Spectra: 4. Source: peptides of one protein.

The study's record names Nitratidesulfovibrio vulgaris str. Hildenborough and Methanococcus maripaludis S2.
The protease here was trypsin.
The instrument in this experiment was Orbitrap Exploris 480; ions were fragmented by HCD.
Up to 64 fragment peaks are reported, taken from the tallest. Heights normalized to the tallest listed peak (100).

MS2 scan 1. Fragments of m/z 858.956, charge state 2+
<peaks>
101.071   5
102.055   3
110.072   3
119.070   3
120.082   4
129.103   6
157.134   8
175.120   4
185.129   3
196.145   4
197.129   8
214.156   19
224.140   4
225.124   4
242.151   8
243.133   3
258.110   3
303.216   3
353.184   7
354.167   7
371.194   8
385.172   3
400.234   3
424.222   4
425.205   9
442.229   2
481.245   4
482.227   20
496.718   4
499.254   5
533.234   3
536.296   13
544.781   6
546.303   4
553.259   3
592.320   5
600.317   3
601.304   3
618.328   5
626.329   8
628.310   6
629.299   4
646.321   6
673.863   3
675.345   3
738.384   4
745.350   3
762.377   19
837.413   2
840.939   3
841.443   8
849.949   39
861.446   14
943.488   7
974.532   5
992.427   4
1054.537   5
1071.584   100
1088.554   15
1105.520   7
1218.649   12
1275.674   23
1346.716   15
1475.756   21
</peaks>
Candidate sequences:
1. QIEAGFPIVSENERK (prob. 99%)
Annotation: {"y9": 1071.584, "parent-H2O++": 849.949, "y11": 1275.674, "y13": 1475.756, "b5-NH3": 482.227, "a2": 214.156, "y6": 762.377, "y12": 1346.716, "y7": 861.446, "y9++": 536.296, "y10": 1218.649, "b4-NH3": 425.205, "b2": 242.151, "b3": 371.194, "b3-NH3": 354.167, "b3-H2O": 353.184, "y1-H2O": 129.103, "b6-H2O": 628.310, "b6": 646.321, "b5": 499.254, "a6": 618.328, "a1": 101.071, "y8": 974.532, "b4-H2O": 424.222, "b2-NH3": 225.124, "b6-NH3": 629.299, "y13++": 738.384, "b2-H2O": 224.140, "b5-H2O": 481.245, "imm(F)": 120.082, "y4": 546.303, "y12++": 673.863, "y6-NH3": 745.350, "internal EAG": 258.110, "imm(E)": 102.055, "y2": 303.216, "y5": 675.345, "internal IE": 243.133, "b4": 442.229}
Probable second peptide in the scan: TVEMHHEQLPSAEPGDNIGFNVR (3+), giving y1 175.120, y5 592.320, b8 992.427, y10 1088.554, b9 1105.520

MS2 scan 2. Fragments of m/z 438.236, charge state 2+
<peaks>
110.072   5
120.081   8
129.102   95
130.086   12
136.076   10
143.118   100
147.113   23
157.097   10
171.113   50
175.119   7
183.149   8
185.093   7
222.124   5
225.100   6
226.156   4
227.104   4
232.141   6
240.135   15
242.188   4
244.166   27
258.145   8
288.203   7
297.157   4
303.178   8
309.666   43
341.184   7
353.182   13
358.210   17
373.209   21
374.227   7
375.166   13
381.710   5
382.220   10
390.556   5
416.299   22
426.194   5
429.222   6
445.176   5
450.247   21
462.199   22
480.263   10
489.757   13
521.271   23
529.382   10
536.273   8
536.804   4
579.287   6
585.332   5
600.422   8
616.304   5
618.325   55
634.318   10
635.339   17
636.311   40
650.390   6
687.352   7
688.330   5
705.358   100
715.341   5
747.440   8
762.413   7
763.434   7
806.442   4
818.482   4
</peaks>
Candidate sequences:
1. AVSPYNPK (prob. 99%)
Annotation: {"y6": 705.358, "a2": 143.118, "y1-H2O": 129.102, "y5": 618.325, "b2": 171.113, "y5++": 309.666, "y2": 244.166, "y1": 147.113, "y4": 521.271, "internal SPYN": 462.199, "y3": 358.210, "b3-H2O": 240.135, "y6++": 353.182, "internal PYN": 375.166, "y1-NH3": 130.086, "internal SP-CO": 157.097, "imm(Y)": 136.076, "b3": 258.145, "y3-NH3": 341.184, "y6-H2O": 687.352, "internal SP": 185.093, "y6-NH3": 688.330, "y2-H2O": 226.156}
Probable second peptide in the scan: LKVYPEK (2+), giving b2 242.188, y3 373.209, y4 536.273, y5 635.339, y6 763.434

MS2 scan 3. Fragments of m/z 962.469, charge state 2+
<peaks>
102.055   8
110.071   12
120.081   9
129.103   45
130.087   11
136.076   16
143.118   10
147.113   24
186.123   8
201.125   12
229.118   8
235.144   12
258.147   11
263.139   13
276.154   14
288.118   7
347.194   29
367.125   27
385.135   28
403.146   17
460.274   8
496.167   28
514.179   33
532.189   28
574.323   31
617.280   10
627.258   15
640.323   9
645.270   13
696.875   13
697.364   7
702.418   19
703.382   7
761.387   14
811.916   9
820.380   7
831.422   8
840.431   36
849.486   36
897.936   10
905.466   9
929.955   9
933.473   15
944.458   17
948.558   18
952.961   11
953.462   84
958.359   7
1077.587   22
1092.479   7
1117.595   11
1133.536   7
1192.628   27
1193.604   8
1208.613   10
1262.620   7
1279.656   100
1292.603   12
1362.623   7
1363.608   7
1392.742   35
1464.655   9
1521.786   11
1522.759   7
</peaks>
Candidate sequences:
1. EDGTEISDEVFKNIAEK (prob. 99%)
Annotation: {"y11": 1279.656, "parent-H2O++": 953.462, "y1-H2O": 129.103, "y7": 849.486, "y15++": 840.431, "y12": 1392.742, "b5-H2O": 514.179, "y5": 574.323, "y3": 347.194, "b4-H2O": 385.135, "b5": 532.189, "y10": 1192.628, "y1": 147.113, "y9": 1077.587, "y6": 702.418, "y8": 948.558, "b4": 403.146, "b6-H2O": 627.258, "y2": 276.154, "y13++": 761.387, "y12++": 696.875, "b6": 645.270, "internal IS": 201.125, "y13": 1521.786, "y1-NH3": 130.087, "y2-H2O": 258.147, "a6": 617.280, "y16++": 897.936, "b13": 1464.655, "imm(F)": 120.081, "y11++": 640.323, "y14++": 811.916, "y4": 460.274, "y15-H2O++": 831.422, "a1": 102.055, "internal EV": 229.118, "internal GTE": 288.118, "y11-NH3": 1262.620, "b9-H2O": 958.359}

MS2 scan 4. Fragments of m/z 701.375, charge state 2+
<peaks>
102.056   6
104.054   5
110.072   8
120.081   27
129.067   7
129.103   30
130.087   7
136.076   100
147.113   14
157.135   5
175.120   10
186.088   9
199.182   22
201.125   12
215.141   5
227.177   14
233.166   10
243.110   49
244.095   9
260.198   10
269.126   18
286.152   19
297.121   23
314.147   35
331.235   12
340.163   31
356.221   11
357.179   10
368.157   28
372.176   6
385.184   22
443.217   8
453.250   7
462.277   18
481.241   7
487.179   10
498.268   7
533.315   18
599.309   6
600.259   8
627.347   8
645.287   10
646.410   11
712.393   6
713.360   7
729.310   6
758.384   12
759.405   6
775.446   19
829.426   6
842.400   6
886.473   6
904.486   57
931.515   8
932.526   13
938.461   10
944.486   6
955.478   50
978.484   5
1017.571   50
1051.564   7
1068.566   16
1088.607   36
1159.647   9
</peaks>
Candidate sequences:
1. AGNAAIEEIAMALK (prob. 99%)
Annotation: {"y8": 904.486, "y9": 1017.571, "b3": 243.110, "y10": 1088.607, "b4": 314.147, "y1-H2O": 129.103, "b5-NH3": 368.157, "b4-NH3": 297.121, "b5": 385.184, "a4": 286.152, "y7": 775.446, "y5": 533.315, "y4": 462.277, "y1": 147.113, "y3": 331.235, "y2": 260.198, "y11": 1159.647, "internal NA": 186.088, "internal AIEE": 443.217, "b6-NH3": 481.241, "b6": 498.268, "y1-NH3": 130.087, "b2": 129.067, "internal IEE": 372.176, "y8-H2O": 886.473, "imm(E)": 102.056, "imm(M)": 104.054}

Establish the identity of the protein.
2-oxosuberate synthase, first step (aksA, Q6M0W5, Methanococcus maripaludis).

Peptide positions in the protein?
AVSPYNPK (5-12), QIEAGFPIVSENERK (55-69), AGNAAIEEIAMALK (242-255), EDGTEISDEVFKNIAEK (367-383).

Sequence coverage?
54 of its 386 residues (14%).